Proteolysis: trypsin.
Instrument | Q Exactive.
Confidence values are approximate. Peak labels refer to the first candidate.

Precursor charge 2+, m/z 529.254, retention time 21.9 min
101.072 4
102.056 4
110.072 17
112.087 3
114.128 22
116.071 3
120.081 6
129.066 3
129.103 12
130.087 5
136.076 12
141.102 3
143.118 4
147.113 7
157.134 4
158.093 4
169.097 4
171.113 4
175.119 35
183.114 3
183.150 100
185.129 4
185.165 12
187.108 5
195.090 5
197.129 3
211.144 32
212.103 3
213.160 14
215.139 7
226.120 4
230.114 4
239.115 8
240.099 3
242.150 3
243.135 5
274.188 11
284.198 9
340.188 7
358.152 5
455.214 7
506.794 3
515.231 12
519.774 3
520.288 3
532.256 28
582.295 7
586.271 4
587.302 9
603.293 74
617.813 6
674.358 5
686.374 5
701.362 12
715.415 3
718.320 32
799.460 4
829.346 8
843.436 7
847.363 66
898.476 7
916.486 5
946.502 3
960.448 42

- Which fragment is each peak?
  175.12 y1, 532.26 y4, 603.29 y5, 718.32 y6, 847.36 y7, 960.45 y8, 211.14 b2, 340.19 b3, 455.21 b4, 158.09 y1-NH3, 515.23 y4-NH3, 586.27 y5-NH3, 829.35 y7-H2O, 183.15 a2, 141.10 internal AP-CO, 169.10 internal AP, 215.14 internal LE-CO, 243.14 internal LE, 102.06 immonium E, 112.09 immonium R-NH3

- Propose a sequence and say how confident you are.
  PLEDAPMER
How sure: 99%

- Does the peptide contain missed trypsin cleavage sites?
  No missed cleavages.